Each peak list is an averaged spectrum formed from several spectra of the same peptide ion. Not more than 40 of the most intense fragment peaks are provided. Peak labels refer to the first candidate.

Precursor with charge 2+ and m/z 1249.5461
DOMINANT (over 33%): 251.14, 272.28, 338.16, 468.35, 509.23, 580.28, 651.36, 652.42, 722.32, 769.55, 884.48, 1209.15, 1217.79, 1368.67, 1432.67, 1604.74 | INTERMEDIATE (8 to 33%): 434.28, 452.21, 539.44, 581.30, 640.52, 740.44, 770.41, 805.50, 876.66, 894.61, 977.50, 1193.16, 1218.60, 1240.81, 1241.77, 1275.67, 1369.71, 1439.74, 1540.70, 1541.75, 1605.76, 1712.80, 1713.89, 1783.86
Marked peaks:
272.28  y2
468.35  y4
539.44  y5
640.52  y6
769.55  y7
884.48  y8
1432.67  y14
1604.74  y16
1193.16  y25 2+
251.14  b2
338.16  b3
452.21  b4
509.23  b5
580.28  b6
651.36  b7
722.32  b8
894.61  b10
434.28  b4-H2O
805.50  b9-H2O
977.50  b11-H2O
1240.81  parent-H2O 2+
581.30  b6 iso1
652.42  b7 iso1
770.41  y7 iso1
1605.76  y16 iso1
Best match: [+42.0106]-AHSNGAAATATAGGGDM[+15.9949]DDETAPVPR - confident
Monoisotopic mass: 2497.0776 Da
Backbone bonds with an ion: 16 of 25

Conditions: The sample is from Zea mays. Dissociation method: HCD. Expect fragment mass errors of up to 0.5 m/z.